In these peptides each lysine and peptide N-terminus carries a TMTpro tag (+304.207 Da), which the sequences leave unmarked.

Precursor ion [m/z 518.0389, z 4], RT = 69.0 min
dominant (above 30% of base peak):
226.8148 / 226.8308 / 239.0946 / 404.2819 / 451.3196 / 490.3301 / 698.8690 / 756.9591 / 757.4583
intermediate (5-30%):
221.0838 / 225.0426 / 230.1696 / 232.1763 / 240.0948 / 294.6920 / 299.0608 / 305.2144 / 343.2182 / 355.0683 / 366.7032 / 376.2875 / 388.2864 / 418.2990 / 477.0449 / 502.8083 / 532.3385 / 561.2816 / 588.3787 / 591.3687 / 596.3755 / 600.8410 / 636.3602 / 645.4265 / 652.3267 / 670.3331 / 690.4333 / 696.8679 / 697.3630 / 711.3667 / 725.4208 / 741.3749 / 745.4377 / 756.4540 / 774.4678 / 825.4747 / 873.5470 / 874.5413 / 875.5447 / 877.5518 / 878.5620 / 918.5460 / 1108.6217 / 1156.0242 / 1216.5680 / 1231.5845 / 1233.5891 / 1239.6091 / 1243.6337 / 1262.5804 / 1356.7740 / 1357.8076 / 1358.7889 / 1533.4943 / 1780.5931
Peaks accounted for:
451.32  y(1) +K
588.38  y(2) +H
294.69  y(2)(2+)
343.22  y(3)(2+) +P
670.33  b(3) +DYS
741.37  b(4) +A
652.33  b(3)-H2O
305.21  intact tag
Top hit: DYSAITMAINPHK
Probability correct: 0.90
Close rivals: none
Mods: only the fixed ones; Elemental formula: C80[13C]14H151N19[15N]4O26S; Mass error: -0.4 ppm; Matched intensity: 15%; Cleavages seen: 5 of 12; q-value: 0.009; Taxon: Bdellovibrio bacteriovorus; Residues the ladder does not order: D1-S3, I5-N10

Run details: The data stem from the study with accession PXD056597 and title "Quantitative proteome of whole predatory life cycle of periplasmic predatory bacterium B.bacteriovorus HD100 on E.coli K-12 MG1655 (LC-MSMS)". This sample is of Bdellovibrio bacteriovorus HD100 origin. Recorded for this sample: strain: HD100 and K-12 MG1655; material: cell pellet; genotype: wild type; medium: Ca/HEPES buffer. Peptides were generated by digestion with trypsin. The instrument was Orbitrap Fusion Lumos.